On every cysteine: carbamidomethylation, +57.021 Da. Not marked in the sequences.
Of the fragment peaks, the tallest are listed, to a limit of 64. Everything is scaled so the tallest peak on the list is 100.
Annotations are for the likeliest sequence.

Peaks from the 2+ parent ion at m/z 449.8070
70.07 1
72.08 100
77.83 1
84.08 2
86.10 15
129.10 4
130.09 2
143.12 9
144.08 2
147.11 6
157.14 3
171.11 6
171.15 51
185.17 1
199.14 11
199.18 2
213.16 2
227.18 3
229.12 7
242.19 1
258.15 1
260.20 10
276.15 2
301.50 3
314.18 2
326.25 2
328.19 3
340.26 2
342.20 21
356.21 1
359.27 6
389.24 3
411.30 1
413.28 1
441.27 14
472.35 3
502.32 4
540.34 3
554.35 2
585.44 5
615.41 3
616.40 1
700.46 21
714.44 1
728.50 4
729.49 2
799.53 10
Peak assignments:
72.08	immonium V
86.10	immonium L/I
799.53	y7
143.12	a2
171.11	b2
147.11	y1
728.50	y6
129.10	y1-H2O
502.32	y4
227.18	int LL
389.24	y3
615.41	y5
276.15	y2
130.09	y1-NH3
199.18	int LL-CO
340.26	int LLL
84.08	immonium K-NH3
258.15	y2-H2O
Possible identities: {"VALLLLEK": "fairly high, 90%"}
Elemental formula: C43H79N9O11
Theoretical neutral mass: 897.5899 Da
Error: +10.6 ppm
Intensity explained: 49%
Neutral mass: 897.599 Da
Another precursor seems to contribute: VVDLLVIK, 2+, precursor 449.80. Ions: b2 199.14, y2 260.20, y3 359.27, y4 472.35, b5 540.34, y6 700.46

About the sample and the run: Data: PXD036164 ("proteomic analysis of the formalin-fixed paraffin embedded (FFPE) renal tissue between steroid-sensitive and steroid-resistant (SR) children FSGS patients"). The origin of the sample is Homo sapiens. Sample conditions: material: kidney biopsy, formalin-fixed paraffin-embedded; clinical group: focal segmental glomerulosclerosis (children). Protein cleavage by trypsin. Spectra were recorded on Q Exactive HF using HCD fragmentation.